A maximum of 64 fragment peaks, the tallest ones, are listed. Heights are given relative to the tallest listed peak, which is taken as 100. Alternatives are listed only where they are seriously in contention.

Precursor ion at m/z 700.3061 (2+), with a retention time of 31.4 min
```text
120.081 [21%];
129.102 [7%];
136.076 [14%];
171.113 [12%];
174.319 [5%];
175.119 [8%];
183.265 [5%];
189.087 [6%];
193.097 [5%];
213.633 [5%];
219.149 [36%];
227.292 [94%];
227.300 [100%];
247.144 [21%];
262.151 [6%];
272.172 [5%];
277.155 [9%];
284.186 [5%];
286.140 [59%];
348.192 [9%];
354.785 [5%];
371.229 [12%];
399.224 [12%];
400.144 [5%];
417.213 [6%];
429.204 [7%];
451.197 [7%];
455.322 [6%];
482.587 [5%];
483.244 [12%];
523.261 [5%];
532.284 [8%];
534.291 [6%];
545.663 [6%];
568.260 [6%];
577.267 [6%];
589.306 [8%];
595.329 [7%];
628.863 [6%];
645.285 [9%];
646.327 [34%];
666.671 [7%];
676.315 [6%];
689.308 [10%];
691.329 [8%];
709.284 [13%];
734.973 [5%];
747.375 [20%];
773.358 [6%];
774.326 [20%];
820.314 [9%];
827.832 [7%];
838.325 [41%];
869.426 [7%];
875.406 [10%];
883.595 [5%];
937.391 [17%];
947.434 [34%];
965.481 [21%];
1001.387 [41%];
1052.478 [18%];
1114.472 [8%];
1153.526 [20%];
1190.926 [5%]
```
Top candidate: LGDLYEEEM[Oxidation]RE
Probability: 0.99
Modified residues: oxidation on M9 | Elemental formula: C58H90N14O24S | Theoretical neutral mass: 1398.5973 Da | Precursor mass error: +0.2 ppm | Bond coverage: 6 of 10 | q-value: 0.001 | Source protein: Vimentin (VIM, P08670) | Residues: 146-156 | Organism: Homo sapiens | Stretches of unproven order: L1-G2, M9-E11
Fragment matches:
136.076 Y immonium
171.113 b2
286.140 b3
371.229 a4
399.224 b4
451.197 y3
645.285 y5-CH4SO
691.329 b6
709.284 y5
774.326 y6-CH4SO
820.314 y6-H2O
838.325 y6
937.391 y7-CH4SO
1001.387 y7
1114.472 y8

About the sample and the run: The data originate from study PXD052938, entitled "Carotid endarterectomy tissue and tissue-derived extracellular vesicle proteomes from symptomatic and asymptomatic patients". Sample source (organism): Homo sapiens. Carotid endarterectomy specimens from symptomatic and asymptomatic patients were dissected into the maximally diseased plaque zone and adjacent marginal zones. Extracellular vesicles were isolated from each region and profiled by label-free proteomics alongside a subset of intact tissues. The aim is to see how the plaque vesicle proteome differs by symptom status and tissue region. Digestion protease: trypsin. Instrument used: Orbitrap Exploris 480. Fragmentation used: HCD.